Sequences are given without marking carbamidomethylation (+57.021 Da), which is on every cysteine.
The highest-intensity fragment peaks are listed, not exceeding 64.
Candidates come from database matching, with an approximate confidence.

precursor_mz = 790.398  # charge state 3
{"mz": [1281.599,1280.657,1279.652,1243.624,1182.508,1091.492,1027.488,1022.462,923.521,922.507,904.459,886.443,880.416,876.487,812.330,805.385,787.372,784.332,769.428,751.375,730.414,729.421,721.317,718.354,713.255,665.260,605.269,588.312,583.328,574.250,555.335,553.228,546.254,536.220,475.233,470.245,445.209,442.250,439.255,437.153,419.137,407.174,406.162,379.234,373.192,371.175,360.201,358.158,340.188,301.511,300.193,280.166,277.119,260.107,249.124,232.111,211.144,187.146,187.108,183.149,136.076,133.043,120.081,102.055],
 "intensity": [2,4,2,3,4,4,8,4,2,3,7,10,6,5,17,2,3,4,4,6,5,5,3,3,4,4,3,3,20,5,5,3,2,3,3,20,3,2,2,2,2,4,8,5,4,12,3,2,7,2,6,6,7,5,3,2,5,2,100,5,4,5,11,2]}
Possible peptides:
1) (-17.03)-QQLHDISVPLEVFEYIDQGR 99%
Calculated monoisotopic mass: 2368.1699 Da
Backbone bonds with an ion: 11 of 19
Peak assignments:
360.201	y_3
475.233	y_4
588.312	y_5
751.375	y_6
880.416	y_7
1027.488	y_8
605.269	b_5
718.354	b_6
805.385	b_7
904.459	b_8
1243.624	b_11
787.372	b_7-H2O
886.443	b_8-H2O
102.055	imm. E
120.081	imm. F
136.076	imm. Y

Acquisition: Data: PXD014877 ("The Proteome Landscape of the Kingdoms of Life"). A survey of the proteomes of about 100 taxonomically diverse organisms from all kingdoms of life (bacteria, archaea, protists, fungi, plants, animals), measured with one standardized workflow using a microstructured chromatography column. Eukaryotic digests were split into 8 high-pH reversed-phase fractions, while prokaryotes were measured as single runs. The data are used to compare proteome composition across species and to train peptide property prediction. Experimental condition: organism: Gallus gallus; fraction: high-pH fraction 7. Digestion protease: trypsin. Fragmentation was carried out by HCD, with Q Exactive as the instrument.